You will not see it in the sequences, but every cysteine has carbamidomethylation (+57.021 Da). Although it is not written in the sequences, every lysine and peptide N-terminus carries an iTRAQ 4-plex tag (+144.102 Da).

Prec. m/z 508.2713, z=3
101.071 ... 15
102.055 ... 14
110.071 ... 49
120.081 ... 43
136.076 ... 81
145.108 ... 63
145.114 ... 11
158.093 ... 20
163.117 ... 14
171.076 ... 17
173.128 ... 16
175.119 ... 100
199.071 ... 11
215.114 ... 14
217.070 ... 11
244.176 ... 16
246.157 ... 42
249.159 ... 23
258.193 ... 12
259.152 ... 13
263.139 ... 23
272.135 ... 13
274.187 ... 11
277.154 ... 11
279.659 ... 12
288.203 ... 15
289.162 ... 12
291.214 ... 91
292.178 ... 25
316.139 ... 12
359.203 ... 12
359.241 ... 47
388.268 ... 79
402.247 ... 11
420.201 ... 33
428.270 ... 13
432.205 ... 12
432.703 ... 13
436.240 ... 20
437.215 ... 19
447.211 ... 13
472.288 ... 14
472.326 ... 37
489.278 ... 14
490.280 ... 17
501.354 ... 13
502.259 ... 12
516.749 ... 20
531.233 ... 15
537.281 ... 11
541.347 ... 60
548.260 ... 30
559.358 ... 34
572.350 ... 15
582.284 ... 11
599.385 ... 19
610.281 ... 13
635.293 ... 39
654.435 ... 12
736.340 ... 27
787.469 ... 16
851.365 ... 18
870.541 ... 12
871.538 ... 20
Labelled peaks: imm Q 101.071 | whole tag 145.108 | y1-NH3 158.093 | y1 175.119 | b1 246.157 | y2-NH3 272.135 | y2 289.162 | b2 359.241 | y3 420.201 | b3 472.326 | y4-NH3 531.233 | b4-H2O 541.347 | y4 548.260 | b4 559.358 | y5 635.293 | b5-H2O 654.435 | y6 736.340 | b6 787.469 | y7 851.365
Leading candidate: TIISLDTSQMNR [very high, 99%]
Molecular formula: C60[13C]3H111N18[15N]O22S; Theoretical neutral mass: 1521.7943 Da; Precursor mass error: -1.4 ppm; Explained intensity: 41%; Organism: Mus musculus; Measured neutral mass: 1521.792 Da; Residues whose order the peaks leave open: none

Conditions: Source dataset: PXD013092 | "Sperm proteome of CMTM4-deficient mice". The sample derives from Mus musculus. Sample details: material: sperm; itraq mix: Cmtm4 knockout and wild type. The proteins had been digested by trypsin. Measured on Q Exactive.